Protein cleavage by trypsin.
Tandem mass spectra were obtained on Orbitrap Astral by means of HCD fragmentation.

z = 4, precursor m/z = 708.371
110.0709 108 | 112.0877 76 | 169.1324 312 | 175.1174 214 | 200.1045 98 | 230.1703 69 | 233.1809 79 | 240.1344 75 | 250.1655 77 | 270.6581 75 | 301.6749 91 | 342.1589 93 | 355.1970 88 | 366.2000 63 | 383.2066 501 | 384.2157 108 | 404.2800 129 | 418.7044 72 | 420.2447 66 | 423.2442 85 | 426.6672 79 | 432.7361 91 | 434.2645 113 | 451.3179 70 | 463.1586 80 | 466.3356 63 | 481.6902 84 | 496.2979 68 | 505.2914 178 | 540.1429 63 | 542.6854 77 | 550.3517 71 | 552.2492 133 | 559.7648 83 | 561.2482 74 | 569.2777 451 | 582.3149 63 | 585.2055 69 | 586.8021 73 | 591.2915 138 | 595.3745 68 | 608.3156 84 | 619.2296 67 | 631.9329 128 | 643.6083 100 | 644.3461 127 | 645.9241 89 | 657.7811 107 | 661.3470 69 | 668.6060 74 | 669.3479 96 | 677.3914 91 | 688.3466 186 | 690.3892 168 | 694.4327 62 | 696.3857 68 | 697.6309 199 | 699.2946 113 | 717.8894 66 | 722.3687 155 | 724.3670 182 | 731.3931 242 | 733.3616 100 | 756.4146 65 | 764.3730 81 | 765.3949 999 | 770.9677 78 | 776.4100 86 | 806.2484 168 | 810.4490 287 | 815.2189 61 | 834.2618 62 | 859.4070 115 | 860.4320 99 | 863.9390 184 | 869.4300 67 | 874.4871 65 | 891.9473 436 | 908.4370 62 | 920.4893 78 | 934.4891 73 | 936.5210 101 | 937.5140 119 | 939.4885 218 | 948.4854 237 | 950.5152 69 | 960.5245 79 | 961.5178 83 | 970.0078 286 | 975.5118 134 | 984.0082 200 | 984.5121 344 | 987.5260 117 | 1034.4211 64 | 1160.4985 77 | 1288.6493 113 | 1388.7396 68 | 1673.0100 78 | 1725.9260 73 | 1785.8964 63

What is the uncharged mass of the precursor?
Neutral mass: 2829.455 Da; formula: (m/z − 1.00728) × 4.

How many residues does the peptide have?
24 residues long.

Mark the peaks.
175.1174 = y1 +R; 569.2777 = y5; 765.3949 = y7 +PV; 383.2066 = y7^2; 432.7361 = y8^2 +V; 950.5152 = y18^2; 434.2645 = b1 +[+304.2071]-E; 505.2914 = b2 +A; 731.3931 = b4 +PE; 860.4320 = b5 +E; 722.3687 = b10^2; 891.9473 = b14^2; 948.4854 = b15^2 +I; 984.0082 = b16^2 +A; 552.2492 = y5-NH3; 939.4885 = b15-H2O^2; 975.5118 = b16-NH3^2; 110.0709 = immonium H; 112.0877 = immonium R-NH3; 984.5121 = b16^2 isotope

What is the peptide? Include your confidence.
[+304.2071]-EAPEEAQLDRPGQGIAVPVGEAHR
Assignment confidence: 99%

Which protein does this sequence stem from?
Solute carrier family 38 member 10 (SLC38A10, Q9HBR0), residues 473 to 496.

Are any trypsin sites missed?
Zero.

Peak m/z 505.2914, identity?
At m/z 505.2914: b2, corresponding to the first 2 residues (EA), charge 1+.